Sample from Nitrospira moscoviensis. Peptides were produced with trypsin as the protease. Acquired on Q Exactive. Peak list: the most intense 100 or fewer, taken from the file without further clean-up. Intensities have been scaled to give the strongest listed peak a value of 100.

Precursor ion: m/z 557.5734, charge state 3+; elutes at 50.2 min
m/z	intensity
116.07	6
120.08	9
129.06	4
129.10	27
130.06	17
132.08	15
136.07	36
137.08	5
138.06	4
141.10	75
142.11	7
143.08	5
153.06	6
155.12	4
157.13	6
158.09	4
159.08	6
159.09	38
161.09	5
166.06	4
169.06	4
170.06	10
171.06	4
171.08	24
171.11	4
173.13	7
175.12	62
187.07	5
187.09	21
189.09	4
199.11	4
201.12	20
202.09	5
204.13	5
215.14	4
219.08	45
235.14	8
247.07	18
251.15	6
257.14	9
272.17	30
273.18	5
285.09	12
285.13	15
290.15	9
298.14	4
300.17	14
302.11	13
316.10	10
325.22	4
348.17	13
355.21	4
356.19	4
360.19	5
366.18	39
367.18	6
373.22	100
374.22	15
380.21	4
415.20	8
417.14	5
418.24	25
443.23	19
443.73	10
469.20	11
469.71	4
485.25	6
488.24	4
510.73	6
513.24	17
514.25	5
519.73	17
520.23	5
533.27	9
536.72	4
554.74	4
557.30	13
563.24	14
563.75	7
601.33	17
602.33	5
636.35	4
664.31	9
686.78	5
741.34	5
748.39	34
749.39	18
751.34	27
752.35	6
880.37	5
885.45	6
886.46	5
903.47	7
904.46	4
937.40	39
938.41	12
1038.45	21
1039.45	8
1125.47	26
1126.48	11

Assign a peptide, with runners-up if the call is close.
LWDMSTGESMDKDR
Confidence: very strong, 99%

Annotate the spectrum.
158.09 (y1-NH3), 159.09 (W immonium), 175.12 (y1), 272.17 (a2), 273.18 (a2 M+1), 290.15 (y2), 300.17 (b2), 415.20 (b3), 418.24 (y3), 469.20 (y8 2+), 469.71 (y8 2+ M+1), 510.73 (y9-H2O 2+), 519.73 (y9 2+), 520.23 (y9 2+ M+1), 533.27 (y4), 563.24 (y10 2+), 563.75 (y10 2+ M+1), 664.31 (y5), 751.34 (y6), 880.37 (y7), 937.40 (y8), 938.41 (y8 M+1), 1038.45 (y9), 1039.45 (y9 M+1), 1125.47 (y10), 1126.48 (y10 M+1)
Further peaks fit a co-eluting peptide: DIHFLDPTR [z=2] - 366.18 (b3), 373.22 (y3), 488.24 (y4), 513.24 (b4), 601.33 (y5), 748.39 (y6), 885.45 (y7)